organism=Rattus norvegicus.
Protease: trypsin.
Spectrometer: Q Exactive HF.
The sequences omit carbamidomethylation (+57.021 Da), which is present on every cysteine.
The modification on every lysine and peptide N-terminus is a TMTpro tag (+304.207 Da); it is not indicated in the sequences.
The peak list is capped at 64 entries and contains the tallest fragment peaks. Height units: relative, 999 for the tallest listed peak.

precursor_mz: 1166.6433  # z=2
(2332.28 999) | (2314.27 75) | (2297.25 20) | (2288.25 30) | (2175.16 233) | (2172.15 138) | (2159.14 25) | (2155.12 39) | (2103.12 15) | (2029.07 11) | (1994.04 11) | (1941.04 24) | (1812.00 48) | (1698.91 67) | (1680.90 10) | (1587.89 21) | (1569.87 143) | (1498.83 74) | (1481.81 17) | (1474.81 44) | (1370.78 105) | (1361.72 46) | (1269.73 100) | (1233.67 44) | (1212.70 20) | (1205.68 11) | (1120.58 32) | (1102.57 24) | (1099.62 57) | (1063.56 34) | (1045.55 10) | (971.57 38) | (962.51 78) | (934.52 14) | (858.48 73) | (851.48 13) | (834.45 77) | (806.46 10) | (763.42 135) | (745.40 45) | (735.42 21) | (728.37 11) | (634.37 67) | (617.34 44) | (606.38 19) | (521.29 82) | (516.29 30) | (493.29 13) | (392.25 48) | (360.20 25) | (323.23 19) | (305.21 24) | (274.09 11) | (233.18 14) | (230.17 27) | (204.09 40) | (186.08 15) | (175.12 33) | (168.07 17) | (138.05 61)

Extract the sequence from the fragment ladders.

Precursor m/z 1166.6433, charge 2+, neutral mass 2331.272 Da.

y-ion series, C-terminus onward, starting at 19.018 (water plus a proton):
y1 175.12: +156.10 = R
y3 360.20: +185.08 = possibly A + N, or G + Q
y 516.29: +156.09 = possibly R, or G + V
y 617.34: +101.05 = T
y 745.40: +128.06 = Q
y 858.48: +113.08 = L/I
y 971.57: +113.09 = L/I
y 1099.62: +128.05 = Q
y 1212.70: +113.08 = L/I
y 1269.73: +57.03 = G
y 1370.78: +101.05 = T
y 1498.83: +128.05 = Q
y 1569.87: +71.04 = A
y 1698.91: +129.04 = E
y 1812.00: +113.09 = L/I
y 1941.04: +129.04 = E
Difference between MH+ and the last y ion: 391.24 = S with the terminal +304.21

The b series is read from the N-terminus and starts from a proton (1.007):
b1 392.25: +391.24 = S with the terminal +304.21
b2 521.29: +129.04 = E
b3 634.37: +113.08 = L/I
b4 763.42: +129.05 = E
b5 834.45: +71.03 = A
b6 962.51: +128.06 = Q
b7 1063.56: +101.05 = T
b8 1120.58: +57.02 = G
b9 1233.67: +113.09 = L/I
b10 1361.72: +128.05 = Q
b11 1474.81: +113.09 = L/I
b12 1587.89: +113.08 = L/I

Partial sequence: SELEAQTGLQLLQT{156.09}{185.08}R. Mass does not tell L from I, so L stands for either.

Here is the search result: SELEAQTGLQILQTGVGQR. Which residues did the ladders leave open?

- GV: calculated 156.090, observed 156.09
- GQ: calculated 185.080, observed 185.08
Total: 2331.272 Da calculated, 2331.272 Da from the precursor.

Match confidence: 99%
Matched peaks: 175.12 y1, 305.21 intact tag, 360.20 y3, 392.25 b1, 493.29 a2, 516.29 y5, 521.29 b2, 606.38 a3, 617.34 y6, 634.37 b3, 728.37 y7-NH3, 735.42 a4, 745.40 y7, 763.42 b4, 806.46 a5, 834.45 b5, 858.48 y8, 934.52 a6, 962.51 b6, 971.57 y9, 1045.55 b7-H2O, 1063.56 b7, 1099.62 y10, 1102.57 b8-H2O, 1120.58 b8, 1205.68 a9, 1212.70 y11, 1233.67 b9, 1269.73 y12, 1361.72 b10, 1370.78 y13, 1474.81 b11, 1481.81 y14-NH3, 1498.83 y14, 1569.87 y15, 1587.89 b12, 1680.90 y16-H2O, 1698.91 y16, 1812.00 y17, 1941.04 y18, 2332.28 p